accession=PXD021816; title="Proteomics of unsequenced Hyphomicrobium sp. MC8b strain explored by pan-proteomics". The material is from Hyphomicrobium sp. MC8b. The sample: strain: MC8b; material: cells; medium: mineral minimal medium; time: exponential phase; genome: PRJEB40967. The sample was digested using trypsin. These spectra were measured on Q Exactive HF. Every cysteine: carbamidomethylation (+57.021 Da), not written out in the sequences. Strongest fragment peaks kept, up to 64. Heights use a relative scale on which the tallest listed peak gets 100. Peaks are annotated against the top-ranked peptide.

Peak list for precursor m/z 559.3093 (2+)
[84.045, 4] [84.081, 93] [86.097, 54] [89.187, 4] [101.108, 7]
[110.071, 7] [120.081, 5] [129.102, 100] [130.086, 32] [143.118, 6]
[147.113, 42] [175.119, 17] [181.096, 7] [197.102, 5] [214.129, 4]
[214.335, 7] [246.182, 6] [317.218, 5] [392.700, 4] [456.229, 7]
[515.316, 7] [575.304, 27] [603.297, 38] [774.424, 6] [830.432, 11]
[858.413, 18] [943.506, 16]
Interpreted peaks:
84.081	imm(K-NH3)
86.097	imm(L/I)
101.108	imm(K)
120.081	imm(F)
129.102	y(1)-H2O
130.086	y(1)-NH3
147.113	y(1)
197.102	b(2)-NH3
214.129	b(2)
317.218	y(3)
456.229	b(6)
515.316	y(5)
575.304	a(7)
603.297	b(7)
830.432	y(9)-NH3
858.413	b(10)
Call: GRGGAGFPTGLK
ID confidence: moderate, 65%
Could also be: GRGGAGFPTGIK, very low, 30%
Observed mass: 1116.604 Da